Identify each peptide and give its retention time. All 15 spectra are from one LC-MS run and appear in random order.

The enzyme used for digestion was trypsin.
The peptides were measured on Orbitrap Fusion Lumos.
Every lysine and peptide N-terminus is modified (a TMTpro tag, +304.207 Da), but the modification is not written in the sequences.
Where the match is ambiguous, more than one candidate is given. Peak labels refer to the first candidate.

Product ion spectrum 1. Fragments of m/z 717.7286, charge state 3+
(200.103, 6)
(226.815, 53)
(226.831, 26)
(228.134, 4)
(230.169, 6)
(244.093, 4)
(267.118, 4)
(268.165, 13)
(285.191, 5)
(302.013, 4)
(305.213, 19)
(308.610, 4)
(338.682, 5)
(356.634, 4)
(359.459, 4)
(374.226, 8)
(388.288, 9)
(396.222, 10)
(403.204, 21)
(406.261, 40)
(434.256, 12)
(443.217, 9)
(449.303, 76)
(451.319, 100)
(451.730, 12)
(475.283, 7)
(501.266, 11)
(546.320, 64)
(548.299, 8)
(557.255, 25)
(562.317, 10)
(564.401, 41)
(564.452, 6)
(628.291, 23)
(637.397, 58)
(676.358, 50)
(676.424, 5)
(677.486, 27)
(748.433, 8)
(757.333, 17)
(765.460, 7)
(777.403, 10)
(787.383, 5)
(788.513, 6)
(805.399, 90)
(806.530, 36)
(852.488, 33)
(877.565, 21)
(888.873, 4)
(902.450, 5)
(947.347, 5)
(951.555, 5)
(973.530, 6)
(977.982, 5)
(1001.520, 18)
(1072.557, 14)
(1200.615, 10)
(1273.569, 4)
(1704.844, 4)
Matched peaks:
| m/z | ion |
|---|---|
| 200.103 | internal AQ |
| 228.134 | internal QV |
| 244.093 | internal NE |
| 268.165 | internal PVA |
| 305.213 | intact tag |
| 396.222 | internal PVAQ |
| 406.261 | a1 |
| 434.256 | b1 |
| 451.319 | y1 |
| 562.317 | b2 |
| 637.397 | y2 |
| 676.358 | b3 |
| 748.433 | y3-NH3 |
| 765.460 | y3 |
| 777.403 | a4 |
| 787.383 | b4-H2O |
| 805.399 | b4 |
| 852.488 | y4 |
| 902.450 | b5 |
| 951.555 | y5 |
| 973.530 | a6 |
| 1001.520 | b6 |
| 1072.557 | b7 |
| 1200.615 | b8 |
Plausible peptides:
1. EQNEPVAQVSQWK, probability 99%
RT (min): 63.8

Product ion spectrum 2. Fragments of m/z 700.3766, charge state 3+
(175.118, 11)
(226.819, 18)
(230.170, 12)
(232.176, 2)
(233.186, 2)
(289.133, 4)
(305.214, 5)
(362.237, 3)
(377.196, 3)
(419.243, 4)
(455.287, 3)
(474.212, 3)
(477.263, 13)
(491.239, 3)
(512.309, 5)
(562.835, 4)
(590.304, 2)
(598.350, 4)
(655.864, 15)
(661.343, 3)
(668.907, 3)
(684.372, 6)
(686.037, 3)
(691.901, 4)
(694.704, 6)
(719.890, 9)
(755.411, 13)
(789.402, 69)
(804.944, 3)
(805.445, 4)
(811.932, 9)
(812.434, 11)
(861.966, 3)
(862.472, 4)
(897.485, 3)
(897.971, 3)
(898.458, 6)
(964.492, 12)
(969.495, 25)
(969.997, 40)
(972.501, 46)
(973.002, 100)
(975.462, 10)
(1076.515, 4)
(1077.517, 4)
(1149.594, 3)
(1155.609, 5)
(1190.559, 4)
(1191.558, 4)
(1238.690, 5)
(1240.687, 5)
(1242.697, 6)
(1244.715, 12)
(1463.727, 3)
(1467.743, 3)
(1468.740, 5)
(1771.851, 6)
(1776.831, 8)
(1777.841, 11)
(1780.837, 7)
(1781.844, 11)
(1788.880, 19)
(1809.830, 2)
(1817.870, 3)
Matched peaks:
| m/z | ion |
|---|---|
| 175.118 | y1 |
| 289.133 | y2-NH3 |
| 305.214 | intact tag |
| 362.237 | b1 |
| 377.196 | y3 |
| 455.287 | b3 2+ |
| 474.212 | y4-NH3 |
| 477.263 | b2 |
| 491.239 | y4 |
| 512.309 | b4 2+ |
| 562.835 | b5 2+ |
| 590.304 | y5 |
| 598.350 | b6 2+ |
| 655.864 | b7 2+ |
| 661.343 | y6 |
| 684.372 | b8 2+ |
| 694.704 | precursor-NH3 3+ |
| 719.890 | b9 2+ |
| 755.411 | b10 2+ |
| 789.402 | y8 |
| 804.944 | b11 2+ |
| 805.445 | b11 2+ iso1 |
| 811.932 | y13 2+ |
| 812.434 | y13 2+ iso1 |
| 861.966 | b12 2+ |
| 862.472 | b12 2+ iso1 |
| 897.485 | b13 2+ |
| 975.462 | y10 |
| 1076.515 | y11 |
| 1077.517 | y11 iso1 |
| 1190.559 | y12 |
| 1191.558 | y12 iso1 |
Plausible peptides:
1. GDKNTADGAAVNAMR, probability 99%
RT (min): 42.9

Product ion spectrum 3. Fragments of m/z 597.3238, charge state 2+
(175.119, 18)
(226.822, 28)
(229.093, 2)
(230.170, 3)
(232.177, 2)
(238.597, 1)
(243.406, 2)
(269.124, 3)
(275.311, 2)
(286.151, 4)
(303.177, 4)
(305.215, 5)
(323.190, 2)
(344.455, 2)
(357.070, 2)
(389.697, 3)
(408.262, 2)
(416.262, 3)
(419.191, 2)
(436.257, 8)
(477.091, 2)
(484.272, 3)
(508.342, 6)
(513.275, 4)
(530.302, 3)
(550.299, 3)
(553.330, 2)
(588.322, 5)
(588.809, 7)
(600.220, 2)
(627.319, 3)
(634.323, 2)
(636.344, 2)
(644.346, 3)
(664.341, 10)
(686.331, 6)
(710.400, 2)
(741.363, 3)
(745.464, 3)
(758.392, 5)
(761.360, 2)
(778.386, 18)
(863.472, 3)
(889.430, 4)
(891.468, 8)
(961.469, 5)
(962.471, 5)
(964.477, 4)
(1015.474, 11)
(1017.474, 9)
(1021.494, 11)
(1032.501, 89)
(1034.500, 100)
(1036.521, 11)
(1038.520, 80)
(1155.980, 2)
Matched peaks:
| m/z | ion |
|---|---|
| 175.119 | y1 |
| 286.151 | y2-NH3 |
| 303.177 | y2 |
| 305.215 | intact tag |
| 408.262 | a1 |
| 416.262 | y3 |
| 436.257 | b1 |
| 513.275 | y4-NH3 |
| 530.302 | y4 |
| 550.299 | b2 |
| 588.322 | precursor-H2O 2+ |
| 588.809 | precursor-NH3 2+ |
| 627.319 | y5-NH3 |
| 636.344 | a3 |
| 644.346 | y5 |
| 664.341 | b3 |
| 741.363 | y6-NH3 |
| 758.392 | y6 |
| 761.360 | b4-NH3 |
| 778.386 | b4 |
| 863.472 | a5 |
| 891.468 | b5 |
Plausible peptides:
1. MNNNLQR, probability 99%
RT (min): 34.7

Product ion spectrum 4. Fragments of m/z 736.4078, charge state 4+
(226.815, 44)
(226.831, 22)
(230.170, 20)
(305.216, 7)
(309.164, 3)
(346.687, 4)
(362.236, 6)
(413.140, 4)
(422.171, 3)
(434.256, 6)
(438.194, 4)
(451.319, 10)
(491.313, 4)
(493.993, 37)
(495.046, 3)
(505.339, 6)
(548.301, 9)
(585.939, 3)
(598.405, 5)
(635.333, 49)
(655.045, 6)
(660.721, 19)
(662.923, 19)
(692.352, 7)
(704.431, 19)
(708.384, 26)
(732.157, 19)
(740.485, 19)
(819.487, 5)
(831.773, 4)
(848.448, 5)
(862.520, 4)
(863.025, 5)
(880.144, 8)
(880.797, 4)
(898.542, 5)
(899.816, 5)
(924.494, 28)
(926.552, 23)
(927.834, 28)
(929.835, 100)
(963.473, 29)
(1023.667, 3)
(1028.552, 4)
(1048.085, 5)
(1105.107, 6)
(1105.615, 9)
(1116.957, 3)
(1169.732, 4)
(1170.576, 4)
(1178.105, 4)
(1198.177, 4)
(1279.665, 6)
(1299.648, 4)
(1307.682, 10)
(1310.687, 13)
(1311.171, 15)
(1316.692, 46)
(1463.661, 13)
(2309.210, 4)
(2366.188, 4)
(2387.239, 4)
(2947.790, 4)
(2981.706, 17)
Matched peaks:
| m/z | ion |
|---|---|
| 305.216 | intact tag |
| 362.236 | b1 |
| 451.319 | y1 |
| 493.993 | y7 3+ |
| 548.301 | b3 |
| 598.405 | y5 2+ |
| 635.333 | b4 |
| 660.721 | y12 3+ |
| 732.157 | precursor-NH3 4+ |
| 740.485 | y7 2+ |
| 848.448 | b6 |
| 862.520 | y9 2+ |
| 863.025 | y9 2+ iso1 |
| 926.552 | y11 2+ |
| 963.473 | b7 |
| 1048.085 | y13 2+ |
| 1105.107 | y14 2+ |
| 1105.615 | y14 2+ iso1 |
| 1463.661 | b12 |
Plausible peptides:
1. GGESVNDQGAEDQRQALKK, probability 99%
RT (min): 43.3

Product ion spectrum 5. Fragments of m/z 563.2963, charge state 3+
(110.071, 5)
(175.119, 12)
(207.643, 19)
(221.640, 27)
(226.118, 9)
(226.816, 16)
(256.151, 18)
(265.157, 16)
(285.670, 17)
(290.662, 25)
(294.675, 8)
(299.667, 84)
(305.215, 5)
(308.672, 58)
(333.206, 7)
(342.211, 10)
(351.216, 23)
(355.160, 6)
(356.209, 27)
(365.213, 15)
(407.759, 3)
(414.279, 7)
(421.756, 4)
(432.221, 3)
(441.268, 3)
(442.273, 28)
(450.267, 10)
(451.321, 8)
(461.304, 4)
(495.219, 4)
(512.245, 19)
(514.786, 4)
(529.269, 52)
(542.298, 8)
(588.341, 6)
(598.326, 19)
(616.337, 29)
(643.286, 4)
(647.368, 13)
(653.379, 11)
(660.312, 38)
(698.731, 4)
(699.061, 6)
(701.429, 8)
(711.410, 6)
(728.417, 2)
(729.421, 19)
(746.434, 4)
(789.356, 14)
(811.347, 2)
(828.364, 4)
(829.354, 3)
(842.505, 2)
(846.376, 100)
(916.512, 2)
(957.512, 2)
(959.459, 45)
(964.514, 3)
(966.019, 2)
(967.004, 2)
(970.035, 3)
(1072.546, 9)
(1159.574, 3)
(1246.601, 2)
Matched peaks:
| m/z | ion |
|---|---|
| 110.071 | immonium H |
| 175.119 | y1 |
| 221.640 | b1 2+ |
| 226.118 | internal PQ |
| 256.151 | b2-H2O 2+ |
| 265.157 | b2 2+ |
| 299.667 | b3-H2O 2+ |
| 305.215 | intact tag |
| 308.672 | b3 2+ |
| 355.160 | internal PQE |
| 356.209 | b4-H2O 2+ |
| 365.213 | b4 2+ |
| 414.279 | a1 |
| 421.756 | b5 2+ |
| 432.221 | y3 |
| 442.273 | b1 |
| 450.267 | b6 2+ |
| 512.245 | y4-NH3 |
| 514.786 | b7 2+ |
| 529.269 | y4 |
| 588.341 | a3 |
| 598.326 | b3-H2O |
| 616.337 | b3 |
| 643.286 | y5-NH3 |
| 660.312 | y5 |
| 701.429 | a4 |
| 711.410 | b4-H2O |
| 729.421 | b4 |
| 789.356 | y6 |
| 828.364 | y7-H2O |
| 829.354 | y7-NH3 |
| 842.505 | b5 |
| 846.376 | y7 |
| 959.459 | y8 |
| 1072.546 | y9 |
| 1159.574 | y10 |
| 1246.601 | y11 |
Plausible peptides:
1. HSSLLGEMPQER, probability 99%
RT (min): 52.1

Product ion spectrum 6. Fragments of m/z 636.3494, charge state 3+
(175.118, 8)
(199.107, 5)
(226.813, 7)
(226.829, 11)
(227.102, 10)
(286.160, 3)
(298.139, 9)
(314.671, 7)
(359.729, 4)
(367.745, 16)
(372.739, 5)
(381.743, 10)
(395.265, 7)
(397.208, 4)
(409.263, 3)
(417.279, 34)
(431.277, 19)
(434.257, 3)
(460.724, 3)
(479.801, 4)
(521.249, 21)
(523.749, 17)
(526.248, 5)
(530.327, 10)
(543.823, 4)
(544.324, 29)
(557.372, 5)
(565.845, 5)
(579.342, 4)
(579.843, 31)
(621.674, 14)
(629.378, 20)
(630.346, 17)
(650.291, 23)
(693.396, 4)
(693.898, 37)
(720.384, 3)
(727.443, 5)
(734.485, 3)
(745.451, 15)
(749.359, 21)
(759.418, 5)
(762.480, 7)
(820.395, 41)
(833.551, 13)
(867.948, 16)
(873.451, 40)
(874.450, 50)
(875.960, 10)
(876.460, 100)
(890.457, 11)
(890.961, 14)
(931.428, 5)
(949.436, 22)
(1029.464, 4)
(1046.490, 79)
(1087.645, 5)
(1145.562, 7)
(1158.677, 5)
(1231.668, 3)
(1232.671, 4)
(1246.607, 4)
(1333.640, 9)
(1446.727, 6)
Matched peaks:
| m/z | ion |
|---|---|
| 175.118 | y1 |
| 199.107 | internal PE-CO |
| 227.102 | internal PE |
| 298.139 | internal PEA |
| 372.739 | b4-H2O 2+ |
| 381.743 | b4 2+ |
| 397.208 | internal VPEA |
| 431.277 | b5 2+ |
| 479.801 | b6 2+ |
| 521.249 | y4 |
| 523.749 | y9 2+ |
| 526.248 | internal PEAVE |
| 544.324 | b7 2+ |
| 557.372 | b2-NH3 |
| 579.843 | b8 2+ |
| 629.378 | b9 2+ |
| 630.346 | precursor-H2O 3+ |
| 650.291 | y5 |
| 693.898 | b10 2+ |
| 734.485 | a4 |
| 745.451 | b4-NH3 |
| 749.359 | y6 |
| 759.418 | b11 2+ |
| 762.480 | b4 |
| 820.395 | y7 |
| 931.428 | y8-H2O |
| 949.436 | y8 |
| 1029.464 | y9-NH3 |
| 1046.490 | y9 |
| 1087.645 | b7 |
| 1145.562 | y10 |
| 1158.677 | b8 |
| 1246.607 | y11 |
| 1333.640 | y12 |
| 1446.727 | y13 |
Plausible peptides:
1. RISTVPEAVEMQSR, probability 99%
RT (min): 53.0

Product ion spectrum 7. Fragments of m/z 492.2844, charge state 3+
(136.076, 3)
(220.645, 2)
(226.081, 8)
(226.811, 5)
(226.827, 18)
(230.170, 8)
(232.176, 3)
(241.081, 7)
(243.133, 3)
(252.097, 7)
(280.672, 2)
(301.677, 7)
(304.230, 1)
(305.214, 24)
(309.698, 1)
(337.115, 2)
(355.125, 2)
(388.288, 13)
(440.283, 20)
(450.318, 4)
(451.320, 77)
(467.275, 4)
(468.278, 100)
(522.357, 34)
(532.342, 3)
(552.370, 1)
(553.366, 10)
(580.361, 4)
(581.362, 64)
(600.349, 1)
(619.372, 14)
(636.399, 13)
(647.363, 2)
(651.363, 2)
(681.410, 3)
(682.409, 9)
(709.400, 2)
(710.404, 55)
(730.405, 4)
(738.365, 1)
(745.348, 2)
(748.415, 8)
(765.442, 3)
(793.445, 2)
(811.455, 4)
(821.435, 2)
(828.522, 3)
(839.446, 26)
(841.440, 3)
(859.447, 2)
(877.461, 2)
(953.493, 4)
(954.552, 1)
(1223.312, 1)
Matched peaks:
| m/z | ion |
|---|---|
| 136.076 | immonium Y |
| 243.133 | internal LE |
| 305.214 | intact tag |
| 440.283 | a1 |
| 451.320 | y1 |
| 468.278 | b1 |
| 522.357 | y2 |
| 553.366 | a2 |
| 581.362 | b2 |
| 619.372 | y3-NH3 |
| 636.399 | y3 |
| 682.409 | a3 |
| 710.404 | b3 |
| 748.415 | y4-NH3 |
| 765.442 | y4 |
| 811.455 | a4 |
| 821.435 | b4-H2O |
| 839.446 | b4 |
| 877.461 | y5-NH3 |
| 953.493 | b5 |
Plausible peptides:
1. YLEENAK, probability 99%
RT (min): 51.9

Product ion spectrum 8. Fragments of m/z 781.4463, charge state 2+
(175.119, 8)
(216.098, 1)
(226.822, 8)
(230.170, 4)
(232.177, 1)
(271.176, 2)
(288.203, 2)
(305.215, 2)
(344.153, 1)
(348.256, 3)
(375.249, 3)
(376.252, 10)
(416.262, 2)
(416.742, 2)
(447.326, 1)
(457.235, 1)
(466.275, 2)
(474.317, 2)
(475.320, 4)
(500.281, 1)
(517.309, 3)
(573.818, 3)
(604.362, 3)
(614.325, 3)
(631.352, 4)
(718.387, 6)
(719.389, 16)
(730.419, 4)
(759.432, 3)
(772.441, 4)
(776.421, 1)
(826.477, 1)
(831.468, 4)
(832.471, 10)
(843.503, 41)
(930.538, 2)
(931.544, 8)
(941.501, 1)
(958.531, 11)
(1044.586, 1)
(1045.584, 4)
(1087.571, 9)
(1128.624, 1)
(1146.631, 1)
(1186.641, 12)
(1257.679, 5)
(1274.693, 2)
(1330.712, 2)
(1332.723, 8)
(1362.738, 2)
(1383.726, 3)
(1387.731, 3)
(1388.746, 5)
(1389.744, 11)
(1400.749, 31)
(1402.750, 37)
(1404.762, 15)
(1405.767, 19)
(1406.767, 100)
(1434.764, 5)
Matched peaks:
| m/z | ion |
|---|---|
| 175.119 | y1 |
| 271.176 | y2-NH3 |
| 288.203 | y2 |
| 305.215 | intact tag |
| 344.153 | internal NTQ |
| 348.256 | a1 |
| 376.252 | b1 |
| 416.262 | y3 |
| 447.326 | a2 |
| 475.320 | b2 |
| 500.281 | y4-NH3 |
| 517.309 | y4 |
| 604.362 | b3 |
| 614.325 | y5-NH3 |
| 631.352 | y5 |
| 719.389 | b4 |
| 730.419 | y6 |
| 772.441 | precursor-H2O 2+ |
| 826.477 | y7-NH3 |
| 832.471 | b5 |
| 843.503 | y7 |
| 931.544 | b6 |
| 941.501 | y8-NH3 |
| 958.531 | y8 |
| 1045.584 | b7 |
| 1087.571 | y9 |
| 1128.624 | b8-H2O |
| 1146.631 | b8 |
| 1186.641 | y10 |
| 1274.693 | b9 |
Plausible peptides:
1. AVEDLVNTQIR, probability 99%
RT (min): 67.5

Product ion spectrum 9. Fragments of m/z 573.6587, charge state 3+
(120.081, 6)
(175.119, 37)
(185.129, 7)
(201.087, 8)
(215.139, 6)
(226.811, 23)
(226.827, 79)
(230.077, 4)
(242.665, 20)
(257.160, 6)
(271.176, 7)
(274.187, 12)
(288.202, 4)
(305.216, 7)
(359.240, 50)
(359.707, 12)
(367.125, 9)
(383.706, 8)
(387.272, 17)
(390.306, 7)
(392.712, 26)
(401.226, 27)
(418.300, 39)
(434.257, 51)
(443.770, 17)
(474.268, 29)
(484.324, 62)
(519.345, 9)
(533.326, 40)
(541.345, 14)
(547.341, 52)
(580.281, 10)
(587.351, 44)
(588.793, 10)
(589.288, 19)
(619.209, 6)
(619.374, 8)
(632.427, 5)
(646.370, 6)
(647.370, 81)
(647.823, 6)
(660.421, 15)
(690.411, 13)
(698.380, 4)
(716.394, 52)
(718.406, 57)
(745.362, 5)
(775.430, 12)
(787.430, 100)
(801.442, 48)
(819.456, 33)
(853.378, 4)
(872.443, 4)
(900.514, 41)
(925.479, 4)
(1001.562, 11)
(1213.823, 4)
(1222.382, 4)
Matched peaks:
| m/z | ion |
|---|---|
| 175.119 | y1 |
| 185.129 | internal LA |
| 201.087 | internal AE |
| 215.139 | internal TL |
| 230.077 | internal DN |
| 271.176 | y2-NH3 |
| 288.202 | y2 |
| 305.216 | intact tag |
| 359.240 | y3 |
| 390.306 | a1 |
| 418.300 | b1 |
| 474.268 | y4 |
| 533.326 | b2 |
| 587.351 | y5 |
| 619.374 | a3 |
| 647.370 | b3 |
| 690.411 | a4 |
| 698.380 | y6-H2O |
| 716.394 | y6 |
| 718.406 | b4 |
| 787.430 | y7 |
| 801.442 | b5-H2O |
| 819.456 | b5 |
| 900.514 | y8 |
| 1001.562 | y9 |
Plausible peptides:
1. IDNATLAELDALR, probability 99%
RT (min): 82.2

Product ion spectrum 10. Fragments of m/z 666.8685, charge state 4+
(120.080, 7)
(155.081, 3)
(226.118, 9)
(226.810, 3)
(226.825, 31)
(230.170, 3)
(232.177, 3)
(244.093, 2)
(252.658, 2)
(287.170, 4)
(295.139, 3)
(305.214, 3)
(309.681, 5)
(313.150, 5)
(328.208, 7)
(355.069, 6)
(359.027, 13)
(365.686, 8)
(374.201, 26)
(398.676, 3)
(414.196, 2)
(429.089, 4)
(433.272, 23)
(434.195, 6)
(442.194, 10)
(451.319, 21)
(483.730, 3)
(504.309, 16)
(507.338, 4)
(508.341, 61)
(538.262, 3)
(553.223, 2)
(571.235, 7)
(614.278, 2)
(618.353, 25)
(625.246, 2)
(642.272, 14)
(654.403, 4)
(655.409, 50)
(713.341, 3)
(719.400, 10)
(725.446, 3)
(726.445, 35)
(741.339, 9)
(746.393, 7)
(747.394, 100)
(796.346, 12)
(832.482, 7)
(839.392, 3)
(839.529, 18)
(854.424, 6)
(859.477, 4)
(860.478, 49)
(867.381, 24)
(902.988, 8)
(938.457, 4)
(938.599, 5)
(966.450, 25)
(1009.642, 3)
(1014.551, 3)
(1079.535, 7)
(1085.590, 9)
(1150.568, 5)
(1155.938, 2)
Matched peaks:
| m/z | ion |
|---|---|
| 120.080 | immonium F |
| 155.081 | internal PG |
| 226.118 | internal PGA |
| 244.093 | internal NE |
| 295.139 | internal PSQ-H2O |
| 305.214 | intact tag |
| 313.150 | internal PSQ |
| 328.208 | y3 2+ |
| 433.272 | b1 |
| 442.194 | internal PSQE |
| 451.319 | y1 |
| 504.309 | b2 |
| 508.341 | y2 |
| 538.262 | internal PGAPSQ |
| 571.235 | internal PSQEE |
| 618.353 | b3 |
| 642.272 | internal PSQEEA |
| 655.409 | y3 |
| 719.400 | a4 |
| 726.445 | y4 |
| 747.394 | b4 |
| 832.482 | a5 |
| 839.529 | y5 |
| 860.478 | b5 |
| 902.988 | y15 2+ |
| 938.599 | y6 |
| 1009.642 | y7 |
| 1014.551 | b7 |
| 1085.590 | b8 |
Plausible peptides:
1. QANELPGAPSQEEAVIAFGK, probability 99%
RT (min): 76.9

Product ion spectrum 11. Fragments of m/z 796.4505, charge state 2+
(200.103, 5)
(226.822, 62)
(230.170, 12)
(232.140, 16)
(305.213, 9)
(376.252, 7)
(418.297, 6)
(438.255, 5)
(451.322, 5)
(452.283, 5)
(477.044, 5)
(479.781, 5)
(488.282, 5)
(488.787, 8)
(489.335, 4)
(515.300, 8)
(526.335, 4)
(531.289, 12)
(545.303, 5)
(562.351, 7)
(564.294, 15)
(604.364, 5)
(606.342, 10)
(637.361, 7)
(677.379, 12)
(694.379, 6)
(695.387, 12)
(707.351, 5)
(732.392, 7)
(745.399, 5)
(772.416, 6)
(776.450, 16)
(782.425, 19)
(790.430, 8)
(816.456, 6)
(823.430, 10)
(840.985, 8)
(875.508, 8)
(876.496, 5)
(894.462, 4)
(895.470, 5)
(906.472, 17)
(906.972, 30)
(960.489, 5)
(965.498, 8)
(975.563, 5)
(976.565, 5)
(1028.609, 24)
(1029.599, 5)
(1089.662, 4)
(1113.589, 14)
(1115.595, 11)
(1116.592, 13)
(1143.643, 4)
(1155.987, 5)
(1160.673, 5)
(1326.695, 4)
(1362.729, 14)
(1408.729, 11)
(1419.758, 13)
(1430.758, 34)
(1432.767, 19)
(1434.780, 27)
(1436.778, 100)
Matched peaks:
| m/z | ion |
|---|---|
| 232.140 | y2 |
| 305.213 | intact tag |
| 545.303 | y5 |
| 564.294 | b3 |
| 677.379 | b4 |
| 776.450 | b5 |
| 816.456 | y8 |
| 875.508 | b6 |
| 976.565 | b7 |
| 1028.609 | y10 |
| 1029.599 | b8-H2O |
| 1143.643 | y11 |
| 1160.673 | b9 |
Plausible peptides:
1. GSDLVVTAIAEGR, probability 99%
RT (min): 71.0

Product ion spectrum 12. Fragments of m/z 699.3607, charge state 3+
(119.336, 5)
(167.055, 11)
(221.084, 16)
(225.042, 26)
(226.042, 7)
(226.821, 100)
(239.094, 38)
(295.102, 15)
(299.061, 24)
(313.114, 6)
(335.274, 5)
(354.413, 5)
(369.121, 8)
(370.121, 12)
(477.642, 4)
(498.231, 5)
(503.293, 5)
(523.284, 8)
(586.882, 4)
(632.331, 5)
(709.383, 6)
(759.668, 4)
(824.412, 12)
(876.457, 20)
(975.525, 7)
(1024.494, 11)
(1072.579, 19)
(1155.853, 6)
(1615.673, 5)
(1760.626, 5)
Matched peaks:
| m/z | ion |
|---|---|
| 503.293 | y4 |
| 523.284 | b2 |
| 632.331 | y5 |
| 709.383 | b4 |
| 824.412 | b5 |
| 876.457 | y7 |
| 975.525 | y8 |
| 1024.494 | b7 |
| 1072.579 | y9 |
Plausible peptides:
1. MSVSDAEPVMLEQISR, probability 99%
RT (min): 78.9

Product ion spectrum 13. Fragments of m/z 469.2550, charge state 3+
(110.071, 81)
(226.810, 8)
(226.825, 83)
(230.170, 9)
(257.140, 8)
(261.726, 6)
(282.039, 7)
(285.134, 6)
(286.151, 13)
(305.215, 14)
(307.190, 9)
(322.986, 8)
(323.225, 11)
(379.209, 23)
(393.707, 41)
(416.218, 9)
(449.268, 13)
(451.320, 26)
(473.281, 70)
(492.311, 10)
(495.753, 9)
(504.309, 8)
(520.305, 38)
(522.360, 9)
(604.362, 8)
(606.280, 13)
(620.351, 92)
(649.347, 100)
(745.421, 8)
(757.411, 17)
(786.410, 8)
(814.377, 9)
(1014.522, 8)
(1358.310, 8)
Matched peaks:
| m/z | ion |
|---|---|
| 110.071 | immonium H |
| 257.140 | internal HF-CO |
| 285.134 | internal HF |
| 286.151 | y2-NH3 |
| 305.215 | intact tag |
| 379.209 | y6 2+ |
| 393.707 | b5 2+ |
| 449.268 | b2 |
| 473.281 | y4 |
| 492.311 | a3 |
| 495.753 | b7 2+ |
| 520.305 | b3 |
| 620.351 | y5 |
| 649.347 | b4 |
| 757.411 | y6 |
| 786.410 | b5 |
Plausible peptides:
1. SGAEHFGLQR, probability 99%
RT (min): 42.1

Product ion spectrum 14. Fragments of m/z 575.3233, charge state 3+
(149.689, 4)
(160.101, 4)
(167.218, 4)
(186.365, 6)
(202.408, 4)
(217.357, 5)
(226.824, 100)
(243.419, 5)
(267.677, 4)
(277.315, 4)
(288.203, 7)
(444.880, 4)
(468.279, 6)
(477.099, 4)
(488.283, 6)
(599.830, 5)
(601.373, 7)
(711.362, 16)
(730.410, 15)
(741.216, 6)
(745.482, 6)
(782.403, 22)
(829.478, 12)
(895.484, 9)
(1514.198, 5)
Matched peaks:
| m/z | ion |
|---|---|
| 288.203 | y2 |
| 468.279 | b1 |
| 488.283 | y4 |
| 601.373 | y5 |
| 711.362 | b3 |
| 730.410 | y6 |
| 782.403 | b4 |
| 829.478 | y7 |
| 895.484 | b5 |
Plausible peptides:
1. YQDALVELAELR, probability 99%
RT (min): 87.4

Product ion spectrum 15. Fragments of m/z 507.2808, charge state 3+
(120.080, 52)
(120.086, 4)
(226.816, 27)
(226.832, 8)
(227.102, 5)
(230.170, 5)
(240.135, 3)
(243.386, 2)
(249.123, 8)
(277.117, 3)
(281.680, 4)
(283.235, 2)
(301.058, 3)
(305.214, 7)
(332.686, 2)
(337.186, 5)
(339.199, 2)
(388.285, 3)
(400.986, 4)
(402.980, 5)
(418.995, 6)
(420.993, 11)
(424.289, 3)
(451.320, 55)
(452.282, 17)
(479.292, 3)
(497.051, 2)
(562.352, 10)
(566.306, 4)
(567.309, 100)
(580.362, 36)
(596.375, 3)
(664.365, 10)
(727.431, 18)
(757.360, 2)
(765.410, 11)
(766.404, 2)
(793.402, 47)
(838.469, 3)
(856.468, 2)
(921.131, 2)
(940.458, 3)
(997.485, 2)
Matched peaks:
| m/z | ion |
|---|---|
| 120.080 | immonium F |
| 227.102 | internal PE |
| 249.123 | internal EF-CO |
| 277.117 | internal EF |
| 281.680 | y2-H2O 2+ |
| 305.214 | intact tag |
| 424.289 | a1 |
| 451.320 | y1 |
| 452.282 | b1 |
| 562.352 | y2-H2O |
| 567.309 | b2 |
| 580.362 | y2 |
| 664.365 | b3 |
| 727.431 | y3 |
| 765.410 | a4 |
| 793.402 | b4 |
| 838.469 | y4-H2O |
| 856.468 | y4 |
Plausible peptides:
1. FDPEFEK, probability 99%
RT (min): 68.7